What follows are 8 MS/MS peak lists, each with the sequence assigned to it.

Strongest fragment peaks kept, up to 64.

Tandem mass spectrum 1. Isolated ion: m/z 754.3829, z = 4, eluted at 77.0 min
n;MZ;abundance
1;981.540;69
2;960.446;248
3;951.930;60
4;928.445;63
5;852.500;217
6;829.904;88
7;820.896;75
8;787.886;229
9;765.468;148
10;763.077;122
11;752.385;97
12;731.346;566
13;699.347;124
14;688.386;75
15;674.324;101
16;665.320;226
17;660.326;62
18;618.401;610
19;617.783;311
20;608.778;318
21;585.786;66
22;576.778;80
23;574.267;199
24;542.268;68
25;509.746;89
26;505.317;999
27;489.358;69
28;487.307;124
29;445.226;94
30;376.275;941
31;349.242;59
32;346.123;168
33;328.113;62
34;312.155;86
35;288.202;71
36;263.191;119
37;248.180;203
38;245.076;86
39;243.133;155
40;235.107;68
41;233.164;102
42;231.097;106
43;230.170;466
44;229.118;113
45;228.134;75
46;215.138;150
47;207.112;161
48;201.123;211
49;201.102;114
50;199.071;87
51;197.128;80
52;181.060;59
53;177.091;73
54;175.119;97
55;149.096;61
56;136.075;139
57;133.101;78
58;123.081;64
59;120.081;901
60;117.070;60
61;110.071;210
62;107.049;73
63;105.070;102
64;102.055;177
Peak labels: 376.275 y1 | 505.317 y2 | 618.401 y3 | 765.468 y4 | 852.500 y5 | 981.540 y6 | 752.385 b4 | 445.226 b5 2+ | 509.746 b6 2+ | 574.267 b7 2+ | 617.783 b8 2+ | 674.324 b9 2+ | 731.346 b10 2+ | 787.886 b11 2+ | 960.446 b14 2+ | 487.307 y2-H2O | 688.386 b4-CH4SO | 608.778 b8-H2O 2+ | 665.320 b9-H2O 2+ | 829.904 b12-NH3 2+ | 951.930 b14-NH3 2+ | 349.242 a1 | 197.128 int LT-H2O | 201.123 int SL | 207.112 int SF-CO | 215.138 int LT | 228.134 int LN | 229.118 int LD | 231.097 int TE | 235.107 int SF | 243.133 int LE | 245.076 int ED | 328.113 int EES-H2O | 346.123 int EES | 102.055 Imm-E | 110.071 Imm-H | 120.081 Imm-F | 230.170 intact tag
Likeliest peptide: [+229.1629]-FM[+15.9949]LDHEESLNLTEDLESFLEK[+229.1629] isolated at M+1 (prob. 0.99)
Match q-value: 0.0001 | Taxon: Mus musculus | Neutral mass: 3013.502 Da (M+1 peak) | Stretches of unproven order: F1-D4, T12-D14

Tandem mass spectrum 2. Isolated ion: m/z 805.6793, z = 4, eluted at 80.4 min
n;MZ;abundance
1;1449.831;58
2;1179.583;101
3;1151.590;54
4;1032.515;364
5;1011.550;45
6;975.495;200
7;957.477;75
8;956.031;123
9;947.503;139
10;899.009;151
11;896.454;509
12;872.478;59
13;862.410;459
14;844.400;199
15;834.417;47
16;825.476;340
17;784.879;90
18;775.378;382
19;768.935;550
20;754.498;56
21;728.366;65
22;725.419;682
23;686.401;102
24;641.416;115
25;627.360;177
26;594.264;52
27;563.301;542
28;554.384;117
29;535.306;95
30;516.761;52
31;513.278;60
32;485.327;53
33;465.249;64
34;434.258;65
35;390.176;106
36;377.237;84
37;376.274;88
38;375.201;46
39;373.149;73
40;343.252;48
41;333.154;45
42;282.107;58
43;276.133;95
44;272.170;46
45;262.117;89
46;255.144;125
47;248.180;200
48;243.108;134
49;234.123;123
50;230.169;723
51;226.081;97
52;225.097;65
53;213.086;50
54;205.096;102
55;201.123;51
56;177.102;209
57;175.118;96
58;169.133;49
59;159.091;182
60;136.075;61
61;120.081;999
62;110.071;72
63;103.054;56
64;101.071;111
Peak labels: 175.118 y1 | 272.170 y2 | 513.278 y5 | 728.366 y8 | 896.454 y10 | 627.360 y11 2+ | 1449.831 y13 | 725.419 y13 2+ | 768.935 y14 2+ | 825.476 y15 2+ | 899.009 y16 2+ | 956.031 y17 2+ | 377.237 b1 | 434.258 b2 | 563.301 b3 | 775.378 b5 | 862.410 b6 | 975.495 b7 | 1032.515 b8 | 1179.583 b9 | 255.144 y2-NH3 | 1011.550 y18-NH3 2+ | 844.400 b6-H2O | 957.477 b7-H2O | 535.306 a3 | 834.417 a6 | 947.503 a7 | 1151.590 a9 | 177.102 int GF-CO | 201.123 int SI | 205.096 int GF | 213.086 int PD | 234.123 int NF-CO | 243.108 int QN | 262.117 int NF | 276.133 int FQ | 333.154 int GFQ | 375.201 int NFL | 390.176 int FQN | 554.384 int PVK[+229.1629] | 641.416 int SPVK[+229.1629] | 101.071 Imm-Q | 120.081 Imm-F | 230.169 intact tag
Likeliest peptide: [+229.1629]-FGEPDSIGFQNFLSPVK[+229.1629]PAGASGPSPR isolated at M+2 (prob. 0.98)
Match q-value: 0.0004 | Taxon: Mus musculus | Neutral mass: 3218.688 Da (M+2 peak) | Stretches of unproven order: P4-D5, P15-V16, P18-A19, G20-S22, G23-S25

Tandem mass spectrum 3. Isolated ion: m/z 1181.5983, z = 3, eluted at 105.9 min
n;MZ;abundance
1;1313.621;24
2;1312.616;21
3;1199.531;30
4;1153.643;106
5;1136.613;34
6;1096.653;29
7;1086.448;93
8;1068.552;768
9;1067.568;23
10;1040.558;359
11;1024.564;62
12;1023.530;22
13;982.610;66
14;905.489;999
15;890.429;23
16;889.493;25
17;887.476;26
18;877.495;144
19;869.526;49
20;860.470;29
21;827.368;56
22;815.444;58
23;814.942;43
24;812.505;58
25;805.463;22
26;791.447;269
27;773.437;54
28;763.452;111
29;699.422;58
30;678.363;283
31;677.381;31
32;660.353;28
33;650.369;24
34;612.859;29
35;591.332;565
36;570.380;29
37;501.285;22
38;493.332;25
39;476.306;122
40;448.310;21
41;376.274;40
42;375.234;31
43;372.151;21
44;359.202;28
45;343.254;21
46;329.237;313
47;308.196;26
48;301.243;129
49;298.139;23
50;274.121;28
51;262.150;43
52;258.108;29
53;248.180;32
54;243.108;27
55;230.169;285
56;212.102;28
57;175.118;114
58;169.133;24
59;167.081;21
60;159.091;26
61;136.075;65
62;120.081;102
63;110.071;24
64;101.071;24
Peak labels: 175.118 y1 | 375.234 y3 | 827.368 y6 | 1086.448 y9 | 1199.531 y10 | 1312.616 y11 | 329.237 b1 | 570.380 b3 | 699.422 b4 | 812.505 b5 | 869.526 b6 | 982.610 b7 | 1096.653 b8 | 301.243 a1 | 101.071 Imm-Q | 120.081 Imm-F | 136.075 Imm-Y | 230.169 intact tag | 1313.621 y11 iso1
Likeliest peptide: [+229.1629]-VLQELGLNQEQFVDLC[+57.0215]ILLGSDYC[+57.0215]ESIR isolated at M+2 (prob. 0.90)
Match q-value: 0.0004 | Taxon: Mus musculus | Neutral mass: 3541.773 Da (M+2 peak) | Stretches of unproven order: L2-Q3, Q9-I17, G20-D22, Y23-E25, S26-I27

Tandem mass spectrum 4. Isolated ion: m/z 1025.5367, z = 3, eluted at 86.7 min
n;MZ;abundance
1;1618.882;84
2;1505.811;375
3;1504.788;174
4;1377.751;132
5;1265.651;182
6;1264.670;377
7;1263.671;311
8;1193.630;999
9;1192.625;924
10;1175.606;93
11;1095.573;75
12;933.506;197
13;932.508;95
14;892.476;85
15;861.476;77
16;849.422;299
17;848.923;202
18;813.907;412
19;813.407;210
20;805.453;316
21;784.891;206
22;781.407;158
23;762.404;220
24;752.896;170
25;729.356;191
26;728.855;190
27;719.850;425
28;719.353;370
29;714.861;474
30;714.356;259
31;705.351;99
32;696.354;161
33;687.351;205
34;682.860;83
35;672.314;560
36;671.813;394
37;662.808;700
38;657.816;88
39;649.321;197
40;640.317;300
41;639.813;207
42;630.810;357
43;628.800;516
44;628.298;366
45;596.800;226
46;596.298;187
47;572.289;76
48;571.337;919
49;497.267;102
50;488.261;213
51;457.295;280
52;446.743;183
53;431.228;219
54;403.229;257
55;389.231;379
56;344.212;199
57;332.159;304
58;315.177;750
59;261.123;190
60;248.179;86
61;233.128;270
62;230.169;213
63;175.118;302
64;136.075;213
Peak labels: 175.118 y1 | 649.321 y6 | 762.404 y7 | 861.476 y8 | 932.508 y9 | 1095.573 y10 | 1192.625 y11 | 1263.671 y12 | 1504.788 y15 | 752.896 y15 2+ | 344.212 b1 | 457.295 b2 | 571.337 b3 | 805.453 b5 | 403.229 b5 2+ | 892.476 b6 | 446.743 b6 2+ | 497.267 b7 2+ | 628.298 b9 2+ | 671.813 b10 2+ | 784.891 b12 2+ | 813.407 b13 2+ | 848.923 b14 2+ | 1175.606 y11-NH3 | 488.261 b7-H2O 2+ | 662.808 b10-H2O 2+ | 719.353 b11-H2O 2+ | 719.850 b11-NH3 2+ | 233.128 int PY-CO | 261.123 int PY | 332.159 int APY | 431.228 int PYAV | 136.075 Imm-Y | 230.169 intact tag | 628.800 b9 2+ iso1 | 672.314 b10 2+ iso1 | 813.907 b13 2+ iso1 | 849.422 b14 2+ iso1 | 933.506 y9 iso1 | 1193.630 y11 iso1 | 1264.670 y12 iso1
Likeliest peptide: [+229.1629]-NLNPHSTM[+15.9949]DSILGALAPYAVLSSSNVR isolated at M+2 (prob. 0.99)
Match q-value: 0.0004 | Taxon: Mus musculus | Neutral mass: 3073.588 Da (M+2 peak) | Stretches of unproven order: P4-H5, M8-D9, S22-V26

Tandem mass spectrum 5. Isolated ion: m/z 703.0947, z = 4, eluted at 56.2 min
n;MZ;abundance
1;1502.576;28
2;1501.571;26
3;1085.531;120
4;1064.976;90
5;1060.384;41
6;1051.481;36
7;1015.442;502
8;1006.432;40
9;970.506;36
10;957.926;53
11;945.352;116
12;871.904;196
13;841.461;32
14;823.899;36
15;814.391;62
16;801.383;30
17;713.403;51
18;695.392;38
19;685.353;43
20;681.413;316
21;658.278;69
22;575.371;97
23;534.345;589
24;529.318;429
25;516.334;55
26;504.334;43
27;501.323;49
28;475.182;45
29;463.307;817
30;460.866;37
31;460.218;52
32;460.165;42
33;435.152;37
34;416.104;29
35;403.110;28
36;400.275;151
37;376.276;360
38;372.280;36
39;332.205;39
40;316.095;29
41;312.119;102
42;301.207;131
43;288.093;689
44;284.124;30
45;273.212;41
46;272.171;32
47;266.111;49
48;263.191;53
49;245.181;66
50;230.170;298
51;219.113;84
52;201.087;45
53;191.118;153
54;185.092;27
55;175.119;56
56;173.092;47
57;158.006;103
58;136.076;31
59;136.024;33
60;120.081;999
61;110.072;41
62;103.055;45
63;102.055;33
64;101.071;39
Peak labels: 376.276 y1 | 463.307 y2 | 534.345 y3 | 681.413 y4 | 301.207 b1 | 400.275 b2 | 529.318 b3 | 713.403 b5 | 841.461 b6 | 970.506 b7 | 1085.531 b8 | 685.353 b11 2+ | 814.391 b13 2+ | 516.334 y3-H2O | 332.205 y4-H2O 2+ | 695.392 b5-H2O | 1006.432 b17-NH3 2+ | 273.212 a1 | 372.280 a2 | 501.323 a3 | 185.092 int PS | 191.118 int FA-CO | 219.113 int FA | 460.165 int SQEN[+0.9840] | 101.071 Imm-Q | 102.055 Imm-E | 120.081 Imm-F | 230.170 intact tag
Likeliest peptide: [+229.1629]-AVEPSQEN[+0.9840]GAREENGDDVFASK[+229.1629] isolated at M+1 (prob. 0.90)
Taxon: Mus musculus | Neutral mass: 2808.350 Da (M+1 peak) | Stretches of unproven order: P4-S5, G9-R11, N14-V18

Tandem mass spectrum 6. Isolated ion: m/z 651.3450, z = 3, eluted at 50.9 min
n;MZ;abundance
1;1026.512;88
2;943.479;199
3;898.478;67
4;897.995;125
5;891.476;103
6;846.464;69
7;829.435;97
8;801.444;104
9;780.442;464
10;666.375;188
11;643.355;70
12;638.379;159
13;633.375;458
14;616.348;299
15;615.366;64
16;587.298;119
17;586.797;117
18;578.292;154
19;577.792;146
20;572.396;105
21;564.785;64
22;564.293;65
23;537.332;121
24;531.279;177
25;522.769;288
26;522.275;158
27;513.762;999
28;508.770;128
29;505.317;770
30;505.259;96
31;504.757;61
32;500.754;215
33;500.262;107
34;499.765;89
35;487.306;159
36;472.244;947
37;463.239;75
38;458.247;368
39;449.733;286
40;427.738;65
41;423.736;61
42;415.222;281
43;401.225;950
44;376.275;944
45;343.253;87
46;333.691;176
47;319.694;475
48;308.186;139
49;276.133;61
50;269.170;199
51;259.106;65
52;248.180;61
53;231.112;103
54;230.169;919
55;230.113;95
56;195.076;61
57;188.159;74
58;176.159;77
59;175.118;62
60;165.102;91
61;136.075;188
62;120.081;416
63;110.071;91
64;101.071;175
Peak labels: 376.275 y1 | 505.317 y2 | 633.375 y3 | 780.442 y4 | 343.253 b1 | 537.332 b2 | 269.170 b2 2+ | 666.375 b3 | 333.691 b3 2+ | 829.435 b4 | 415.222 b4 2+ | 943.479 b5 | 472.244 b5 2+ | 522.769 b6 2+ | 586.797 b7 2+ | 487.306 y2-H2O | 615.366 y3-H2O | 616.348 y3-NH3 | 308.186 y3-H2O 2+ | 891.476 y5-NH3 | 463.239 b5-H2O 2+ | 1026.512 b6-H2O | 513.762 b6-H2O 2+ | 577.792 b7-H2O 2+ | 638.379 a3 | 801.444 a4 | 230.113 int TQ | 276.133 int QF | 101.071 Imm-Q | 110.071 Imm-H | 120.081 Imm-F | 136.075 Imm-Y | 230.169 intact tag | 578.292 b7-H2O 2+ iso1 | 587.298 b7 2+ iso1
Likeliest peptide: [+229.1629]-LH[+57.0215]EYNTQFQEK[+229.1629] (prob. 0.90)
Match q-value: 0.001 | Taxon: Mus musculus | Neutral mass: 1951.013 Da | Stretches of unproven order: none

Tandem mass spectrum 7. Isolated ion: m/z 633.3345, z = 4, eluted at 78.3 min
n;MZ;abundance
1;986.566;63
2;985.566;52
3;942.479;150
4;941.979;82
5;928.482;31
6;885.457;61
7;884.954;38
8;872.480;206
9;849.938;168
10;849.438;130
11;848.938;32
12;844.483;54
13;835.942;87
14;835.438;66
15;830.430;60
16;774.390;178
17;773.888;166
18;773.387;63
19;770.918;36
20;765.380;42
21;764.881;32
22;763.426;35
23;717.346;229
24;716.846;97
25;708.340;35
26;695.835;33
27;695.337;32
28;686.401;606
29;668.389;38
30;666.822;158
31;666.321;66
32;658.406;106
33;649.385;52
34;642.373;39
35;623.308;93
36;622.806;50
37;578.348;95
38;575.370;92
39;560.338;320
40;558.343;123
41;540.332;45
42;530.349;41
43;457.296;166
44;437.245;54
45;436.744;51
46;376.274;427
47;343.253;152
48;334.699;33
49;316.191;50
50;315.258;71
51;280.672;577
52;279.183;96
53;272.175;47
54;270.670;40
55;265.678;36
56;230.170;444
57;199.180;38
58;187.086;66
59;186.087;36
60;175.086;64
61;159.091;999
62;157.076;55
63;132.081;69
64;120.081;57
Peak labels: 376.274 y1 | 343.253 b1 | 457.296 b2 | 558.343 b3 | 686.401 b4 | 872.480 b5 | 985.566 b6 | 540.332 b3-H2O | 668.389 b4-H2O | 315.258 a1 | 530.349 a3 | 658.406 a4 | 844.483 a5 | 186.087 int AN | 159.091 Imm-W | 230.170 intact tag | 986.566 b6 iso1
Likeliest peptide: [+229.1629]-INTQWLLTSGTTEANAWK[+229.1629] plus a potassium ion in place of a proton (+37.956 Da), site not determined (prob. 0.90)
Taxon: Streptomyces avidinii | Neutral mass: 2529.309 Da

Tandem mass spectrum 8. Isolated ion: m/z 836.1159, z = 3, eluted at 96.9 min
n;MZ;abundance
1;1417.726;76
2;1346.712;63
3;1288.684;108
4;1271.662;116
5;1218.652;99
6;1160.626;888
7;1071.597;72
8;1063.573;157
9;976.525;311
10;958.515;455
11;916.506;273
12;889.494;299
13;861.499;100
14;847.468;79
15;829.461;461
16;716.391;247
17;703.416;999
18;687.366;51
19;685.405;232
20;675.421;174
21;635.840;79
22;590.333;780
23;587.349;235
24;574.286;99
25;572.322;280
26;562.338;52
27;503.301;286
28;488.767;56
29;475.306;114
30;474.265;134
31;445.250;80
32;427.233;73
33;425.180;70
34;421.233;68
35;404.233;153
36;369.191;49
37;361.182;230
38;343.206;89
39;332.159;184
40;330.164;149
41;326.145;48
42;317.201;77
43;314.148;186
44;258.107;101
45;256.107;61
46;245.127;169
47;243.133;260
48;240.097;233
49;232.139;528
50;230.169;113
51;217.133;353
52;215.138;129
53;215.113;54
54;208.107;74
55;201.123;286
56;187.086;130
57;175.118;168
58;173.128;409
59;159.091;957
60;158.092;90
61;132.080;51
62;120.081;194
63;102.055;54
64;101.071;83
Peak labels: 175.118 y1 | 232.139 y2 | 361.182 y3 | 474.265 y4 | 587.349 y5 | 716.391 y6 | 916.506 y8 | 1063.573 y9 | 1160.626 y10 | 1288.684 y11 | 1417.726 y12 | 317.201 b1 | 404.233 b2 | 503.301 b3 | 590.333 b4 | 703.416 b5 | 889.494 b6 | 976.525 b7 | 1218.652 b9 | 1346.712 b10 | 158.092 y1-NH3 | 215.113 y2-NH3 | 1271.662 y11-NH3 | 635.840 y11-H2O 2+ | 572.322 b4-H2O | 685.405 b5-H2O | 958.515 b7-H2O | 1071.597 b8-H2O | 475.306 a3 | 562.338 a4 | 675.421 a5 | 861.499 a6 | 173.128 int SL-CO | 201.123 int SL | 215.138 int LE-CO | 217.133 int PF-CO | 240.097 int EQ-H2O | 243.133 int LE | 245.127 int PF | 258.107 int EQ | 314.148 int PFS-H2O | 330.164 int SLE | 332.159 int PFS | 574.286 int PFSIE | 687.366 int PFSIEL | 101.071 Imm-Q | 102.055 Imm-E | 120.081 Imm-F | 159.091 Imm-W | 230.169 intact tag
Likeliest peptide: [+229.1629]-SSVSLWSLEQPFSIELIEGR (prob. 0.99)
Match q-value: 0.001 | Neutral mass: 2505.326 Da | Stretches of unproven order: S13-I14

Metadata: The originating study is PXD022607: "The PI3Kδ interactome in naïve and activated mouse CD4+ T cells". Taxon: Mus musculus. Digestion of the proteins employed trypsin. Instrument and fragmentation method: Q Exactive Plus, HCD.